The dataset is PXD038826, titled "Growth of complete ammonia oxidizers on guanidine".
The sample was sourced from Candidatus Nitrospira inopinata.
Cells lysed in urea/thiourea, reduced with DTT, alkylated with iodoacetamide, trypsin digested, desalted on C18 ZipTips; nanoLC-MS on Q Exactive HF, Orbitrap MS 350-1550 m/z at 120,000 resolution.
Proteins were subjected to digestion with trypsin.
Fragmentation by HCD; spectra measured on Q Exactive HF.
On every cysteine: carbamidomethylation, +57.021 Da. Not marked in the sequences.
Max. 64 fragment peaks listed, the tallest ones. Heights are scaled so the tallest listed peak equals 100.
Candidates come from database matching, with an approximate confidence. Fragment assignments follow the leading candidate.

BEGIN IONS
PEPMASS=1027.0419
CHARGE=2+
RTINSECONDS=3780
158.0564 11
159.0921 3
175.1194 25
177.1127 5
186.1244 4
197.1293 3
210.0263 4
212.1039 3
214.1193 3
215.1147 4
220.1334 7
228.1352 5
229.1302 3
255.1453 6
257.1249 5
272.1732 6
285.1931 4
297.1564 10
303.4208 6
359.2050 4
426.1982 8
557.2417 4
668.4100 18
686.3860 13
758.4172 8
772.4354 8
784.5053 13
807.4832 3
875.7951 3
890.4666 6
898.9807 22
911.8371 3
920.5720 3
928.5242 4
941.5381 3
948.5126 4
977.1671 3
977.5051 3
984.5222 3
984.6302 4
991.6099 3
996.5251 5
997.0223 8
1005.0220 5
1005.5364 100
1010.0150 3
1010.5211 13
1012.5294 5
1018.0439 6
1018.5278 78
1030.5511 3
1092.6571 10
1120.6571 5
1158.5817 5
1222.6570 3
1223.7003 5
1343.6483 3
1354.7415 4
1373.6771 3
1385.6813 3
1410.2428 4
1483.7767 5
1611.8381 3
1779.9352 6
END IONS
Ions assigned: 1018.5278 -> parent-NH3 2+, 175.1194 -> y1, 898.9807 -> y16 2+, 668.4100 -> y6, 686.3860 -> y12 2+, 158.0564 -> b1, 1092.6571 -> y10-NH3, 297.1564 -> int PAQ, 426.1982 -> int PAQE, 1018.0439 -> parent-H2O 2+, 1779.9352 -> y16-NH3, 255.1453 -> y2-NH3, 272.1732 -> y2, 890.4666 -> y16-NH3 2+, 1223.7003 -> y11-NH3, 257.1249 -> b2, 1483.7767 -> y13-NH3, 557.2417 -> int PAQEM, 1354.7415 -> y12-NH3, 359.2050 -> y3, 948.5126 -> y17 2+, 1385.6813 -> b12, 991.6099 -> y9-NH3, 920.5720 -> y8-NH3, 807.4832 -> y7-NH3, 1611.8381 -> y14-NH3, 197.1293 -> int VP, 229.1302 -> a2
Peptide: (carb)-NVPAQEMMTALRPVLSPR, tentative, 40%